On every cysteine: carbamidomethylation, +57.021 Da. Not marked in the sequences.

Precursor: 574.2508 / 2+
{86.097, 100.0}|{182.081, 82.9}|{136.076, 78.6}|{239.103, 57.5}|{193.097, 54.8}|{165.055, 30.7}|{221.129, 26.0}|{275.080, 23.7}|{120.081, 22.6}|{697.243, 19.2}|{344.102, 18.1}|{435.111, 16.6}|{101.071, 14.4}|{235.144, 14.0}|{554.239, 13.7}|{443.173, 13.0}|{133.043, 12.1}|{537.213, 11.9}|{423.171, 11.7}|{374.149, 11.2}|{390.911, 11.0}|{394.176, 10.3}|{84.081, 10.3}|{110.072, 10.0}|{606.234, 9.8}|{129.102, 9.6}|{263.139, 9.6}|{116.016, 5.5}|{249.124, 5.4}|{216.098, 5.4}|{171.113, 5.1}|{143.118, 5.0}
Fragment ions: 182.081 (y_1 +Y) | 239.103 (y_2 +G) | 263.139 (b_2 +YV) | 423.171 (b_3 +C) | 537.213 (b_4 +N) | 697.243 (b_5 +C) | 235.144 (a_2) | 143.118 (internal IG-CO) | 171.113 (internal IG) | 275.080 (internal CN) | 374.149 (internal VCN) | 435.111 (internal CNC) | 86.097 (imm(L/I)) | 133.043 (imm(C(cam))) | 136.076 (imm(Y))
Possible sequences:
1. YVCNCVIGY (0.99)
Modifications: only the fixed ones | Formula: C50H74N12O15S2 | Calculated monoisotopic mass: 1146.4838 Da | Mass error: +2.8 ppm | Matched intensity: 63% | Protein match: Pro-epidermal growth factor (Egf, P07522) | Location: 1002-1010 | Species: Rattus norvegicus | Measured neutral mass: 1146.487 Da | Specificity: one end was not made by the enzyme

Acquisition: The sample material stems from Rattus norvegicus. The sample: method: nanoLC-MS/MS, data-dependent acquisition, label-free. Cleaved with trypsin.